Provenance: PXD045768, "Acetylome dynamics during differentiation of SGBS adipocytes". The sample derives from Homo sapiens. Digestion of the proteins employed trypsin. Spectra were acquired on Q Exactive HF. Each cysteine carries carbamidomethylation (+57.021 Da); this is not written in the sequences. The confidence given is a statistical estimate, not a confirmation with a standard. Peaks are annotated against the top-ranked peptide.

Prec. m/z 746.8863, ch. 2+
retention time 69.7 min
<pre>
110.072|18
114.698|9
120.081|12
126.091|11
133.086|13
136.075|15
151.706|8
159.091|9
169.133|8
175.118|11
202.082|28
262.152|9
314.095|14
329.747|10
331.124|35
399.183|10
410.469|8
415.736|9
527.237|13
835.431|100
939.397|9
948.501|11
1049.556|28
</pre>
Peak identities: y1 +R (175.118), y2 +S (262.152), y7 (835.431), y8 +I (948.501), y9 +T (1049.556), b2 +SN (202.082), b3 +E (331.124), b3-NH3 (314.095), b5-H2O (527.237), Imm-F (120.081)
Best hit: SNEITIPVTFESR [0.99]
Modified residues: none
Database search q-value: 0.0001
Protein: Heat shock protein beta-1 (HSPB1, P04792)
Residues: 176-188
Neutral mass: 1491.758 Da
Peptide ends: one end was not made by the enzyme